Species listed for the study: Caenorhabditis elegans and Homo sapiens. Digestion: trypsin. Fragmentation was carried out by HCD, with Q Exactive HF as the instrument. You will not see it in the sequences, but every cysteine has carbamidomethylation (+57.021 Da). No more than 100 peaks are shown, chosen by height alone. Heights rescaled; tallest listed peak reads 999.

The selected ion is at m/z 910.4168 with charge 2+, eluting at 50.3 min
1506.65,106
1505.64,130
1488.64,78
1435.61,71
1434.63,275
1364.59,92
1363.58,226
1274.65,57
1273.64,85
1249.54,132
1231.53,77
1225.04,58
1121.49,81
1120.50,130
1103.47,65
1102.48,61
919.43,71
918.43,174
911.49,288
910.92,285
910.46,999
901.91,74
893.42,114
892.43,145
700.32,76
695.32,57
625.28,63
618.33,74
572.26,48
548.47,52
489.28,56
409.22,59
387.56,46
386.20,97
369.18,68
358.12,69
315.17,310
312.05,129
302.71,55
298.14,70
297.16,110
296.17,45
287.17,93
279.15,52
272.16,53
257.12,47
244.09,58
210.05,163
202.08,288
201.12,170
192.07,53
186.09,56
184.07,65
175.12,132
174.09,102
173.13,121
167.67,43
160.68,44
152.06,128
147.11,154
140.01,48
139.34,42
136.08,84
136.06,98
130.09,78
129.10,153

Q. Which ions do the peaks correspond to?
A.
147.11,y1
489.28,y4
618.33,y5
918.43,y8
1120.50,y9
1249.54,y10
625.28,y10^2+
1363.58,y11
1434.63,y12
1505.64,y13
202.08,b2
315.17,b3
386.20,b4
700.32,b7
129.10,y1-18
130.09,y1-17
1102.48,y9-18
1103.47,y9-17
1231.53,y10-18
1488.64,y13-17
184.07,b2-18
297.16,b3-18
298.14,b3-17
369.18,b4-17
174.09,a2
287.17,a3
901.91,parent-17^2+
173.13,internal-SL-28
186.09,internal-AN
201.12,internal-SL
244.09,internal-NE
257.12,internal-AAN
272.16,internal-SLA
919.43,y8 isotope

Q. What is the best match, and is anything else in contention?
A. {"NSLAANEW(ox)GNEEREGK": "90%"}

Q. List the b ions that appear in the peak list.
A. b2, b3, b4 and b7.

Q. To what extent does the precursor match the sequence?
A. The deviation from the calculated m/z of 910.4139 is +3.2 ppm.

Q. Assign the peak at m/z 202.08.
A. It is b2 at m/z 202.08: the first 2 residues (NS), charge 1+.